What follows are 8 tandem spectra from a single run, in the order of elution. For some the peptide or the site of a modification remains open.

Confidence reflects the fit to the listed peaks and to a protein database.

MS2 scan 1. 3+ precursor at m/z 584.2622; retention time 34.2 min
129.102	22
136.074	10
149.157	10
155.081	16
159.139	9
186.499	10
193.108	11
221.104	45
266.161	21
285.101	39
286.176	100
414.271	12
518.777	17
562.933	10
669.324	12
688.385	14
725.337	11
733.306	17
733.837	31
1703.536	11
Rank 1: M(ox)HEGDEGPGHHHKPGL (likely, 70%); MH(ox)EGDEGPGHHHKPGL (unlikely, 15%)
The peaks do not settle the modification site.
Protein match: Protein S100-A9 (S100A9, P06702)
Annotated peaks under the best match: 286.176 (y3), 414.271 (y4), 688.385 (y6), 518.777 (y10^2+), 669.324 (y13^2+), 733.837 (y14^2+), 285.101 (b2), 733.306 (b13^2+), 725.337 (y14-NH3^2+), 221.104 (b2-CH4SO), 562.933 (p-CH4SO^3+), 155.081 (internal GP), 266.161 (internal HK)

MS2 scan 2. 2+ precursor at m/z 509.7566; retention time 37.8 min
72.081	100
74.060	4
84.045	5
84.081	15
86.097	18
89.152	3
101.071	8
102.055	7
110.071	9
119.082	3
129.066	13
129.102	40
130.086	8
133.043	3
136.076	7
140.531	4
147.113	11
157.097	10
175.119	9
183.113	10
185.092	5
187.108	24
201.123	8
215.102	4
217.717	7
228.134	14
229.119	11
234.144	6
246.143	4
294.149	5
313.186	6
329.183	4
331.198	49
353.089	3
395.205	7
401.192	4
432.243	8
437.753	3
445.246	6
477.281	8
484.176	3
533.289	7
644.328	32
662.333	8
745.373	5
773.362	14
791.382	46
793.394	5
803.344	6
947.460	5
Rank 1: AGVET(fo)TTPSK (probable, 85%)
Precursor mass error: +0.8 ppm
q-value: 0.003
Annotated peaks: 147.113 (y1), 234.144 (y2), 331.198 (y3), 432.243 (y4), 533.289 (y5), 662.333 (y6), 791.382 (y7), 947.460 (y9), 129.066 (b2), 228.134 (b3), 129.102 (y1-H2O), 130.086 (y1-NH3), 313.186 (y3-H2O), 644.328 (y6-H2O), 773.362 (y7-H2O), 101.071 (a2), 157.097 (internal GV), 185.092 (internal PS), 201.123 (internal VE-CO), 229.119 (internal VE), 72.081 (immonium V), 74.060 (immonium T), 84.045 (immonium E-H2O), 84.081 (immonium K-NH3), 102.055 (immonium E)

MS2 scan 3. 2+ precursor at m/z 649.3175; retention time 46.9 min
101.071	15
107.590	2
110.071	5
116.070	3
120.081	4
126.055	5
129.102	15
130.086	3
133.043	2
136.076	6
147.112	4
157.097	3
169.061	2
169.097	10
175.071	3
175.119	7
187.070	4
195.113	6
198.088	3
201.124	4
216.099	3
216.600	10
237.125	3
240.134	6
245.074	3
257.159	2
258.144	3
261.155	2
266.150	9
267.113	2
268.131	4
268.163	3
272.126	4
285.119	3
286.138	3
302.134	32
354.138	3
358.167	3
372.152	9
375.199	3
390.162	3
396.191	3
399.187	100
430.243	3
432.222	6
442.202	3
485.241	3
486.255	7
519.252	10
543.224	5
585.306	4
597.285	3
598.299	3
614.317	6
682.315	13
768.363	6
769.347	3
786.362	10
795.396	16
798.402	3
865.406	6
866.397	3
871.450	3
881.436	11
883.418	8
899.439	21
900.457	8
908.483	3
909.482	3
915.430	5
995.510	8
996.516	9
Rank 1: EGVQKEDIPPAD (likely, 80%)
Annotated peaks: 302.134 (y3), 399.187 (y4), 187.070 (b2), 286.138 (b3), 786.362 (b7), 899.439 (b8), 996.516 (b9), 169.061 (b2-H2O), 268.131 (b3-H2O), 396.191 (b4-H2O), 768.363 (b7-H2O), 769.347 (b7-NH3), 881.436 (b8-H2O), 258.144 (a3), 871.450 (a8), 129.102 (internal GV-CO), 157.097 (internal GV), 169.097 (internal PA), 195.113 (internal PP), 257.159 (internal QK), 266.150 (internal PPA), 486.255 (internal KEDI), 101.071 (immonium Q)

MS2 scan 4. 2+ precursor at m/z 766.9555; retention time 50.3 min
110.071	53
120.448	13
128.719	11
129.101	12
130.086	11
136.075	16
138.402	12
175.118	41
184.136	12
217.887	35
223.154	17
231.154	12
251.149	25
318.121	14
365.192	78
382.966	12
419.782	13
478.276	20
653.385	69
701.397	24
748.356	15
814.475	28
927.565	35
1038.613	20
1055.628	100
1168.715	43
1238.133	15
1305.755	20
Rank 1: VQHIQLLQK(cam)NVR (likely, 70%)
Annotated peaks: 175.118 (y1), 701.397 (y5), 814.475 (y6), 927.565 (y7), 1055.628 (y8), 1168.715 (y9), 1305.755 (y10), 653.385 (y10^2+), 365.192 (b3), 478.276 (b4), 1038.613 (y8-NH3), 223.154 (internal HI-CO), 251.149 (internal HI), 110.071 (immonium H)

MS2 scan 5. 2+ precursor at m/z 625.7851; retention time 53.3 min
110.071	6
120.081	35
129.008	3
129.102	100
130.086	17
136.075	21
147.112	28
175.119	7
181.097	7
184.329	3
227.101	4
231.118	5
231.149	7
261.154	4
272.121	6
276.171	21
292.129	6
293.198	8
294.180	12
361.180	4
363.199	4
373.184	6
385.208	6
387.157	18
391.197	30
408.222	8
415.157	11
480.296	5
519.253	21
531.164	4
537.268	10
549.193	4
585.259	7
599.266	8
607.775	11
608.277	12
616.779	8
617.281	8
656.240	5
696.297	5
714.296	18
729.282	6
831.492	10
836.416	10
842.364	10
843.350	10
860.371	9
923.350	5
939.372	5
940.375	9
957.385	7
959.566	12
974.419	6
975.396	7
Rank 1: FKDLGEENFK and an aluminium ion in place of three protons (+23.958 Da), position not fixed by the fragments (probable, 90%)
Protein match: Albumin (ALB, P02768)
Annotated peaks: 147.112 (y1), 294.180 (y2), 408.222 (y3), 537.268 (y4), 836.416 (y7), 975.396 (y8), 276.171 (b2), 415.157 (b3), 585.259 (b5), 714.296 (b6), 843.350 (b7), 957.385 (b8), 129.102 (y1-H2O), 130.086 (y1-NH3), 391.197 (y3-NH3), 519.253 (y4-H2O), 696.297 (b6-H2O), 939.372 (b8-H2O), 940.375 (b8-NH3), 387.157 (a3), 616.779 (p-H2O^2+), 617.281 (p-NH3^2+), 120.081 (immonium F)

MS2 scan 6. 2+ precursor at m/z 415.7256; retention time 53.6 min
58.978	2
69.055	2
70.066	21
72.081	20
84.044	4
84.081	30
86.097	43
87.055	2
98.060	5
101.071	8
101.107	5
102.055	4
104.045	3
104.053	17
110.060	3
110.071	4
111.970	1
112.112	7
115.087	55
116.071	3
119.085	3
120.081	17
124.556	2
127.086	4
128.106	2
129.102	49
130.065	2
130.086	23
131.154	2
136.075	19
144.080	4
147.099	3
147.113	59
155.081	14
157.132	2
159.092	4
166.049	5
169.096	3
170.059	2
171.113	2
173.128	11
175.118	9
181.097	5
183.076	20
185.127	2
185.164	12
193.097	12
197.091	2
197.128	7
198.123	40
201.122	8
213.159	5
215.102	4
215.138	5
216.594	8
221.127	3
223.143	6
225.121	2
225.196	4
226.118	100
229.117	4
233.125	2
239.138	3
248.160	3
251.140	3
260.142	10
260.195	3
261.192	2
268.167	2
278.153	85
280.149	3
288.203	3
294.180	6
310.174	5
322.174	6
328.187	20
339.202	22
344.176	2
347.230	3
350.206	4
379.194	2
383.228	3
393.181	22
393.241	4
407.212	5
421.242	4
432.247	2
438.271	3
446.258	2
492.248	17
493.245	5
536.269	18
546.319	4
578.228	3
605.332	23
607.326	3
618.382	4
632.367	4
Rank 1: (+26)-AQLVDMK (probable, 90%)
Precursor mass error: -0.2 ppm
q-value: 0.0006
Protein match: Fibrinogen alpha chain (FGA, P02671)
Annotated peaks: 147.113 (y1), 278.153 (y2), 393.181 (y3), 492.248 (y4), 605.332 (y5), 98.060 (b1), 226.118 (b2), 339.202 (b3), 438.271 (b4), 129.102 (y1-H2O), 130.086 (y1-NH3), 260.142 (y2-H2O), 322.174 (b3-NH3), 421.242 (b4-NH3), 536.269 (b5-NH3), 70.066 (a1), 198.123 (a2), 407.212 (p-NH3^2+), 185.164 (internal LV-CO), 213.159 (internal LV), 215.102 (internal VD), 328.187 (internal LVD), 72.081 (immonium V), 84.044 (immonium Q-NH3), 84.081 (immonium K-NH3), 86.097 (immonium L/I), 101.071 (immonium Q), 101.107 (immonium K), 104.053 (immonium M)

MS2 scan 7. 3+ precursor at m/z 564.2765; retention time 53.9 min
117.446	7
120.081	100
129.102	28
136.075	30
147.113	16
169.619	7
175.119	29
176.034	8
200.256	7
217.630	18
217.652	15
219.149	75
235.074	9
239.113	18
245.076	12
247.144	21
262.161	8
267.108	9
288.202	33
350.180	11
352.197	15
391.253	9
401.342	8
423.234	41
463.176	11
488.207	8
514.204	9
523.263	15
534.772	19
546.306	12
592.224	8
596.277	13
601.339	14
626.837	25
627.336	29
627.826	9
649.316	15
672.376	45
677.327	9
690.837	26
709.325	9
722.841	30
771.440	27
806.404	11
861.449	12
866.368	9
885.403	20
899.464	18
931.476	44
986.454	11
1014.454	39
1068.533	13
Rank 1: FVM(ox)SAAHC(cam)VANVNVR (confident, 99%)
Precursor mass error: -0.2 ppm
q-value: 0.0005
Protein match: Neutrophil elastase (ELANE, P08246)
Annotated peaks: 175.119 (y1), 601.339 (y5), 672.376 (y6), 771.440 (y7), 931.476 (y8), 1068.533 (y9), 534.772 (y9^2+), 649.316 (y12^2+), 722.841 (y13^2+), 247.144 (b2), 709.325 (b13^2+), 690.837 (y13-CH4SO^2+), 219.149 (a2), 235.074 (internal M(ox)S), 120.081 (immonium F)

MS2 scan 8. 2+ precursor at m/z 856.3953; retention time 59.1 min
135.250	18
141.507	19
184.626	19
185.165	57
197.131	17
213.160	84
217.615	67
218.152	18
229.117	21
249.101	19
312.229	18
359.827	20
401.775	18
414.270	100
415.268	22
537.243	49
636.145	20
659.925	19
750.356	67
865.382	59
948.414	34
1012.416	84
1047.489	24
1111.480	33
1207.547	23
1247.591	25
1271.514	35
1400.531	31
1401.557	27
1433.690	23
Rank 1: LVVEC(cam)VM(ox)N(deam)NVTC(cam)TR (confident, 98%)
Precursor mass error: +1.2 ppm
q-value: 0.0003
Protein match: Fatty acid-binding protein 5 (FABP5, Q01469)
Annotated peaks: 537.243 (y4), 750.356 (y6), 865.382 (y7), 1012.416 (y8), 1111.480 (y9), 1271.514 (y10), 213.160 (b2), 312.229 (b3), 948.414 (y8-CH4SO), 1047.489 (y9-CH4SO), 185.165 (a2), 229.117 (internal VE)

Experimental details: Sample origin: Homo sapiens. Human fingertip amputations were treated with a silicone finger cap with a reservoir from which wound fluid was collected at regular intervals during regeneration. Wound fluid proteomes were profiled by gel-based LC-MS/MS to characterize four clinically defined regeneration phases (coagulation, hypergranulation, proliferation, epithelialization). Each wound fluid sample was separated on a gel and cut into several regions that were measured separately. Proteins were proteolysed with trypsin. Run on Q Exactive HF.